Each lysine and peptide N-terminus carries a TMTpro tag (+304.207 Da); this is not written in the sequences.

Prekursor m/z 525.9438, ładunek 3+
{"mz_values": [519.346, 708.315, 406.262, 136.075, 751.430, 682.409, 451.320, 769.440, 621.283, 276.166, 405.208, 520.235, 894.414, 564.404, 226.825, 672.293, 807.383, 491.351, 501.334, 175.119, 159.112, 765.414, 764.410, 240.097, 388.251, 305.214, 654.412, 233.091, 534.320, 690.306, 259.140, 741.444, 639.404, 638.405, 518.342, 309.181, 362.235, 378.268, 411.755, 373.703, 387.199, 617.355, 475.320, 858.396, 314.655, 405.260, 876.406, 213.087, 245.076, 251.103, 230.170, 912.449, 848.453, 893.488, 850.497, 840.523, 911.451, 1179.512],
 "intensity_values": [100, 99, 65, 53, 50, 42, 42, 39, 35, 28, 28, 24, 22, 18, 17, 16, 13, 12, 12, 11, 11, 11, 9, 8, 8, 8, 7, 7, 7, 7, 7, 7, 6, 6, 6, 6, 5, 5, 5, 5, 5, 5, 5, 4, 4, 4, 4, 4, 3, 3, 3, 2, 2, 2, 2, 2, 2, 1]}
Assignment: TIYSVSTDETR
Conf.: 0.99
Other possibilities: nothing close
Elemental formula: C61[13C]7H111N15[15N]2O25; Monoisotopic mass: 1574.8113 Da; Cleavages seen: 10 of 10; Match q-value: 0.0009; From protein: Beta sliding clamp (dnaN, Q6MRS0); Location: 141-151; Organism: Bdellovibrio bacteriovorus; Stretches of unproven order: none
Fragment annotation: y1 (175.119), y2 (276.166), y3 (405.208), y4 (520.235), y5 (621.283), y6 (708.315), y7 (807.383), y8 (894.414), b1 (406.262), b2 (519.346), b3 (682.409), b4 (769.440), y2-NH3 (259.140), y3-H2O (387.199), y6-H2O (690.306), y8-H2O (876.406), b2-H2O (501.334), b4-H2O (751.430), b5-H2O (850.497), a1 (378.268), a2 (491.351), a3 (654.412), a4 (741.444), internal YS-H2O (233.091), internal DE (245.076), internal YS (251.103), immonium Y (136.075), tag ion (305.214)

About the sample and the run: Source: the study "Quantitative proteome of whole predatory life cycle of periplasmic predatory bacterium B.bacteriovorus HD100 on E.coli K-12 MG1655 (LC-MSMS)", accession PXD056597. Organism: Bdellovibrio bacteriovorus HD100. Sample details: strain: HD100 and K-12 MG1655; material: cell pellet; genotype: wild type; medium: Ca/HEPES buffer. The protein sample was treated with trypsin for digestion. Source instrument: Orbitrap Fusion Lumos.